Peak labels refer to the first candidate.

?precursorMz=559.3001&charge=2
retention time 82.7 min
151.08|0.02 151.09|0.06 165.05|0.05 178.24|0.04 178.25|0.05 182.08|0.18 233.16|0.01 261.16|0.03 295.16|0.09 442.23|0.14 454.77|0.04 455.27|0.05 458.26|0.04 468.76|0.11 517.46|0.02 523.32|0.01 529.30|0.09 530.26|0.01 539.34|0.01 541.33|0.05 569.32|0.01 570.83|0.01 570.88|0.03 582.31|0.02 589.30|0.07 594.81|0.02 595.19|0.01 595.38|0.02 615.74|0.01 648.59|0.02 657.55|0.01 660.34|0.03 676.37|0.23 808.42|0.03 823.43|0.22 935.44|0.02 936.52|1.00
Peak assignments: 182.08 (y1), 295.16 (y2), 442.23 (y3), 589.30 (y4), 660.34 (y5), 458.26 (b4), 529.30 (b5), 676.37 (b6), 823.43 (b7), 936.52 (b8), 468.76 (b8++), 233.16 (internal FL-CO), 261.16 (internal FL)
Proposed peptides: {"KSLEAFFLY": "99%"}
Mods: none | Molecular formula: C56H80N10O14 | Calculated mass: 1116.5855 Da | Mass error: +0.1 ppm | Share of listed intensity explained: 78% | Protein's organism: Homo sapiens | Order taken from the database: K1-E4

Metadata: The analysed material came from Homo sapiens. Recorded for this sample: material: CD34-enriched hematopoietic progenitor cells from mobilized blood; clinical group: benign (no hematological malignancy); extract: HLA class I peptides (W6/32 immunoaffinity); method: nano-LC-MS/MS, Orbitrap Fusion Lumos, CID, positive. The experiment did not involve protease digestion of the sample. Which fragmentation method? CID.